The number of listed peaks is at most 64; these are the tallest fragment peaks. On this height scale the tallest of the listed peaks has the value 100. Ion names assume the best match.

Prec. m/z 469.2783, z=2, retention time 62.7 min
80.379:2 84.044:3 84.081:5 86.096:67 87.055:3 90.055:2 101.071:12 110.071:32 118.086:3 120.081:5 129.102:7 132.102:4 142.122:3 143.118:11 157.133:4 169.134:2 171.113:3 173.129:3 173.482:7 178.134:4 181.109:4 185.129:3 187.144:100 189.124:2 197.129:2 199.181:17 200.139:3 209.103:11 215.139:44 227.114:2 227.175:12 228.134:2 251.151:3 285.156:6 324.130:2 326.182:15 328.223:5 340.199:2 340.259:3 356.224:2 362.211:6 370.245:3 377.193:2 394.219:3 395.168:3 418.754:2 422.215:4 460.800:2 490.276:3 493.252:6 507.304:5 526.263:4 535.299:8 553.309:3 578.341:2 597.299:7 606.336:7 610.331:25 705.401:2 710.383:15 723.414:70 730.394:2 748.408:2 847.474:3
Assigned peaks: [(118.086, "y1 +V"), (189.124, "y2 +A"), (326.182, "y3 +H"), (553.309, "y5 +NI"), (610.331, "y6 +G"), (723.414, "y7 +L"), (362.211, "y7++"), (418.754, "y8++ +L"), (215.139, "b2 +TL"), (328.223, "b3 +L"), (171.113, "y2-H2O"), (197.129, "b2-H2O"), (187.144, "a2"), (181.109, "int HA-CO"), (200.139, "int NI-CO"), (209.103, "int HA"), (228.134, "int NI"), (251.151, "int IH"), (285.156, "int LGN"), (422.215, "int GNIH"), (86.096, "immonium L/I"), (87.055, "immonium N"), (110.071, "immonium H")]
Sequences that fit:
#1 TLLGNIHAV (0.99)
Modified residues: none; Calculated monoisotopic mass: 936.5393 Da; Error: +3.0 ppm; Matched intensity: 68%; Source protein: 2-hydroxyacyl-CoA lyase 1 (HACL1, Q9UJ83); Residues: 320-328; Taxon: Homo sapiens
Apparently also in the isolation window: LLLAGEHAL, 2+, precursor 468.78. Ions: y1 132.102, b2 227.175, y3 340.199, b3 340.259, y5 526.263, y6 597.299, y7 710.383

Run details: The sample is from Homo sapiens. Sample conditions: run type: fraction series; strain: SK-N-MC expressing HLA-A*02:01; material: cells; health: Ewing sarcoma; treatment: interferon gamma; dose: 100 IU/mL; time: 24 h; extract: HLA class I peptides (bb7.2 immunoprecipitation); fraction: 2. A protease was not used on the sample before the peptides were measured. Fragmentation: HCD; instrument: Orbitrap Fusion.